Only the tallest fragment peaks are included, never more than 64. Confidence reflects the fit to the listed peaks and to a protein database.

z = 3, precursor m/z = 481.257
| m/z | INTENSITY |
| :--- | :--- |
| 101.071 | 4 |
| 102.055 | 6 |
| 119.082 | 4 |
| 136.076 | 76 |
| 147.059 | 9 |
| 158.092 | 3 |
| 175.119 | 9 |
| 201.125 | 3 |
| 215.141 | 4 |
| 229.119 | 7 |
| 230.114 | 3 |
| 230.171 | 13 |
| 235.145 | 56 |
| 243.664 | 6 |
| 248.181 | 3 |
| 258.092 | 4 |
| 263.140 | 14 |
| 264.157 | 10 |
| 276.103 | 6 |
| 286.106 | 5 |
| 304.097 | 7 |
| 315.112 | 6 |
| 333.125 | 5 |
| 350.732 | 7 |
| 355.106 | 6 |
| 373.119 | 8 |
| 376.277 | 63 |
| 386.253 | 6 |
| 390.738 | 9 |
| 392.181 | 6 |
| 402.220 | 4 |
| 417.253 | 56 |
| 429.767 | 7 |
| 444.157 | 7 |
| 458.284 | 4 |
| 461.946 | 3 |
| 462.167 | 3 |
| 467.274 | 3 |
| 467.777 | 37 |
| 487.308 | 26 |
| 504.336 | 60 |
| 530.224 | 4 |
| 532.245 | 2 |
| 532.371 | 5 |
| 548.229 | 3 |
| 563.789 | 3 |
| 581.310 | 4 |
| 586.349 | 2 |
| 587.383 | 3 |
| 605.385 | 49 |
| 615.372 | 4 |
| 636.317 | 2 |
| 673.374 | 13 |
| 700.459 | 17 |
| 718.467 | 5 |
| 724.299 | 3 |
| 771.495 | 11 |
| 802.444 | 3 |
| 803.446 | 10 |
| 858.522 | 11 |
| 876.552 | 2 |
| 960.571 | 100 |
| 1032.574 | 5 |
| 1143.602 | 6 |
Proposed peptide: YVEC(pam)SALTQK(tmt) - very strong, 99%
Mods: propionamide on C4 and a TMT 6/10/11-plex tag on K10
Share of listed intensity explained: 58%
Bonds covered: 6 of 9
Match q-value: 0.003
Order not fixed by the main ion series: Y1-V2, C4-A6
Explained peaks:
101.07 → imm Q
102.06 → imm E
136.08 → imm Y
201.13 → int(VE-CO)
215.14 → int(LT)
229.12 → int(VE)
230.11 → int(TQ)
230.17 → whole tag
235.15 → a2
263.14 → b2
276.10 → int(EC(pam)-CO)
304.10 → int(EC(pam))
315.11 → int(C(pam)SA-H2O)
333.13 → int(C(pam)SA)
350.73 → y4-H2O^2
376.28 → y1
386.25 → y5-H2O^2
392.18 → b3
429.77 → y6-H2O^2
462.17 → int(EC(pam)SA)
487.31 → y2-NH3
504.34 → y2
581.31 → y8-H2O^2
605.39 → y3
700.46 → y4-H2O
718.47 → y4
724.30 → b6
771.50 → y5-H2O
858.52 → y6-H2O
1032.57 → y7-H2O

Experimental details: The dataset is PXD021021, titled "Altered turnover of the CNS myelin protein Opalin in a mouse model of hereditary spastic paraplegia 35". The sample originates from Mus musculus. Experimental condition: material: brain myelin; mixed conditions: wild type and FA2H knockout at 6, 13 and 17 months. Enzymatic digestion was performed using trypsin. Recorded on LTQ Orbitrap Velos. Processing: isotope clusters collapsed and converted to charge 1; other peaks left as measured.